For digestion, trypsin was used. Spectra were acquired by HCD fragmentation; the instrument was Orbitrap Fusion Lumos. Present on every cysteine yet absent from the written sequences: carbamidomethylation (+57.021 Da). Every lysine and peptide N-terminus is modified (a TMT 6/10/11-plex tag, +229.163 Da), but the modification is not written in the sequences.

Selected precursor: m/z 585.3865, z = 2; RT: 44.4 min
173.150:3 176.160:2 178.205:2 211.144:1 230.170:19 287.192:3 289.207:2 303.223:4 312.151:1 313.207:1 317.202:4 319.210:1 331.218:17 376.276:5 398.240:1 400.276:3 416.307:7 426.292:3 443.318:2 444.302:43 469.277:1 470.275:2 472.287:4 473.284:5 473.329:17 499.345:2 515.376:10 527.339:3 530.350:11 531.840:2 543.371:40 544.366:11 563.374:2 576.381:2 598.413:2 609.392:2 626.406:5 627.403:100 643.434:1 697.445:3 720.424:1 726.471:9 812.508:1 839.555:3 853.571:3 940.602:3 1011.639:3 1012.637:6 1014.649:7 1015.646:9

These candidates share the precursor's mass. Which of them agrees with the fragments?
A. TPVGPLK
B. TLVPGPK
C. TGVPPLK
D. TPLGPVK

B
In terms of matched b and y ions, the counts are 5 for A, 10 for B, 3 for C and 3 for D.

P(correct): 0.99
Assigned peaks:
tag ion 230.170
a1 303.223
b1 331.218
y1 376.276
a2 416.307
b2-H2O 426.292
b2 444.302
y2 473.329
a3 515.376
y3 530.350
b3 543.371
precursor-H2O++ 576.381
y4-H2O 609.392
y4 627.403
b5 697.445
y5 726.471
y6 839.555